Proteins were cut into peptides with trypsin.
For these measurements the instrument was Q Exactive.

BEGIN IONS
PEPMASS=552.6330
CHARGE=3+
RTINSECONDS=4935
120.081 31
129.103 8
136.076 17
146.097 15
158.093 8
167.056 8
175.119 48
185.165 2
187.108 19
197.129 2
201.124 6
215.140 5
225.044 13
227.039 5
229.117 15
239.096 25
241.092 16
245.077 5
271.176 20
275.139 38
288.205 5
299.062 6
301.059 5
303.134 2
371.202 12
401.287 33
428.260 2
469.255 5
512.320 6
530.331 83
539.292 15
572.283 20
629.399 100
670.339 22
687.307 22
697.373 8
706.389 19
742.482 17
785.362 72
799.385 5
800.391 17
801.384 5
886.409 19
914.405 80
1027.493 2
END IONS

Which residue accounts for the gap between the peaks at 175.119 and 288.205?
Difference 113.086, in line with leucine or isoleucine (L/I) (residue mass 113.084).

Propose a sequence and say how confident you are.
#1 DVRPAMDEIVEILR (prob. 0.99)

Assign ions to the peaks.
y1-NH3+ 158.09 | y1+ 175.12 | a2+ 187.11 | internal VE-CO 201.12 | internal VE 229.12 | internal DE 245.08 | y2-NH3+ 271.18 | y2+ 288.21 | b3+ 371.20 | y3+ 401.29 | y4-H2O+ 512.32 | y4+ 530.33 | b5+ 539.29 | y5+ 629.40 | b6+ 670.34 | y6+ 742.48 | b7+ 785.36 | a8+ 886.41 | b8+ 914.41 | b9+ 1027.49